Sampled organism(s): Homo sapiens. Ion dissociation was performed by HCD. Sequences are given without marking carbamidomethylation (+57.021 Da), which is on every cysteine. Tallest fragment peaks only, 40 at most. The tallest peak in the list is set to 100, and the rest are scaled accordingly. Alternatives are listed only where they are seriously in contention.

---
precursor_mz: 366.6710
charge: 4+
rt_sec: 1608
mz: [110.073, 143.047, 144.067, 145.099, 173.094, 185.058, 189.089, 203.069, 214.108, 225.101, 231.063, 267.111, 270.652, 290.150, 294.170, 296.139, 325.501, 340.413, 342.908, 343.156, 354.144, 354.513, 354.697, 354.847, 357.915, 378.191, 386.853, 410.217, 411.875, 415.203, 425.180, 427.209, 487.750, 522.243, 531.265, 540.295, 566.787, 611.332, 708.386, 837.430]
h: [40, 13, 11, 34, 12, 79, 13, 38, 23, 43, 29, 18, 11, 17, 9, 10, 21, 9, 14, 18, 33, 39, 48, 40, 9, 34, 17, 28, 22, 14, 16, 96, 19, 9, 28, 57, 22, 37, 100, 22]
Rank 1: DDTASHEPALHRD
Match probability: 99%
PTMs: none
Molecular formula: C59H90N20O24
Precursor mass error: +7.6 ppm
Backbone bonds with an ion: 10 of 12
Protein: Autoimmune regulator (AIRE, O43918)
Protein's organism: Homo sapiens
Observed mass: 1462.655 Da
Labelled peaks:
110.073 → H immonium
145.099 → int TA-CO
173.094 → int TA
203.069 → a2+
214.108 → y3++
225.101 → int SH
231.063 → b2+
267.111 → int HE
270.652 → y4++
290.150 → y2+
294.170 → int HR
296.139 → int ASH
325.501 → y8+++
354.144 → int SHE
354.513 → y9+++
354.697 → y6++
354.847 → y9+++ M+1
378.191 → y10+++
410.217 → y7-H2O++
411.875 → y11+++
425.180 → int ASHE
427.209 → y3+
487.750 → y8++
531.265 → y9++
540.295 → y4+
566.787 → y10++
611.332 → y5+
708.386 → y6+
837.430 → y7+